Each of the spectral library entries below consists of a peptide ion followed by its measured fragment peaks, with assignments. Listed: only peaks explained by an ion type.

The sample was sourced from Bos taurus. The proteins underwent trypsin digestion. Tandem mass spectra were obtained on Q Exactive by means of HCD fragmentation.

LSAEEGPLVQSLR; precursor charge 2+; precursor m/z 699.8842
155.082 5% [internal GP],
159.077 5% [internal SA],
173.092 8% [internal AE-CO],
173.129 13% [a2],
175.119 14% [y1],
183.113 15% [b2-H2O],
183.150 6% [internal PL-CO],
201.087 16% [internal AE],
201.123 22% [b2],
211.145 5% [internal PL],
228.135 5% [internal VQ],
241.082 4% [internal EE-H2O],
254.150 21% [b3-H2O],
259.094 7% [internal EE],
272.162 6% [b3],
288.120 10% [internal SAE],
330.130 5% [internal AEE],
375.236 14% [y3],
383.192 5% [b4-H2O],
401.204 8% [b4],
417.162 7% [internal SAEE],
503.295 30% [y4],
512.238 5% [b5-H2O],
602.364 16% [y5],
812.500 60% [y7],
869.522 100% [y8],
998.563 56% [y9],
1127.611 18% [y10],
1198.650 15% [y11],
1285.678 6% [y12]
Match confidence: 0.99

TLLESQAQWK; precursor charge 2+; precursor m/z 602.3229
147.113 28% [y1],
159.091 4% [imm(W)],
187.144 100% [a2],
197.129 4% [b2-H2O],
199.182 4% [internal LL-CO],
215.139 68% [b2],
216.099 3% [internal SQ],
227.177 4% [internal LL],
243.134 12% [internal LE],
328.223 7% [b3],
330.167 4% [internal LES],
333.193 12% [y2],
444.223 4% [y3-NH3],
457.260 3% [b4],
461.256 3% [y3],
495.259 4% [y8^2],
532.287 11% [y4],
593.315 4% [p-H2O^2],
660.348 4% [y5],
747.379 44% [y6],
859.389 9% [y7-NH3],
876.422 41% [y7],
972.490 4% [y8-NH3],
989.508 61% [y8]
Match confidence: 0.99